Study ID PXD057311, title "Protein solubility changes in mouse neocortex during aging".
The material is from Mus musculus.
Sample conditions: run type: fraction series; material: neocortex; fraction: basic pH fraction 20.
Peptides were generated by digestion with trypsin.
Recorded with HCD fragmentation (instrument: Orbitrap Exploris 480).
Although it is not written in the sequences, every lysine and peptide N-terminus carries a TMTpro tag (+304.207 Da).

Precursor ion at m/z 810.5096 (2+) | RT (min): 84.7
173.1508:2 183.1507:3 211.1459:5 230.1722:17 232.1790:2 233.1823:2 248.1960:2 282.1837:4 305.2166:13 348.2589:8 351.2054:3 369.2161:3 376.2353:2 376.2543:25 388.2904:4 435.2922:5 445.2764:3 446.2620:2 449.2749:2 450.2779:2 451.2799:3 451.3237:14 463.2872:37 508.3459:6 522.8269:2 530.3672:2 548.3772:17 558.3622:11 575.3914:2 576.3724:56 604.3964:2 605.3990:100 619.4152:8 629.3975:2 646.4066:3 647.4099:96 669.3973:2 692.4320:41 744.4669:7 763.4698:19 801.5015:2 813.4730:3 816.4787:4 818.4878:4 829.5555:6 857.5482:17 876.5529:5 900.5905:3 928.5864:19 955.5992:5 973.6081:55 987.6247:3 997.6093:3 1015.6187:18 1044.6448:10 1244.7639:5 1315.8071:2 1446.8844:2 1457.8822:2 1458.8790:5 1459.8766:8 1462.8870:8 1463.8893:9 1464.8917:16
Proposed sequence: ASLAPLASPGK
Assignment confidence: very strong, 99%
PTMs: only the fixed ones | Chemical formula: C61[13C]14H128N14[15N]4O20 | Monoisotopic mass: 1618.9903 Da | Mass error: +8.8 ppm | Backbone bonds with an ion: 10 of 10 | Protein match: Rab11 family-interacting protein 5 (Rab11fip5, Q6ZQ33) | Organism: Mus musculus | Order taken from the database: none
Ion assignments: 183.1507: internal-PL-CO, 211.1459: internal-PL, 282.1837: internal-LAP, 305.2166: cleaved tag, 348.2589: a1, 369.2161: internal-SLAP, 376.2543: b1, 435.2922: a2, 445.2764: b2-H2O, 451.3237: y1, 463.2872: b2, 508.3459: y2, 522.8269: y8^2, 548.3772: a3, 558.3622: b3-H2O, 576.3724: b3, 605.3990: y3, 619.4152: a4, 629.3975: b4-H2O, 647.4099: b4, 692.4320: y4, 744.4669: b5, 763.4698: y5, 801.5015: precursor-H2O^2, 829.5555: a6, 857.5482: b6, 876.5529: y6, 900.5905: a7, 928.5864: b7, 955.5992: y7-H2O, 973.6081: y7, 987.6247: a8, 997.6093: b8-H2O, 1015.6187: b8, 1044.6448: y8, 1244.7639: y10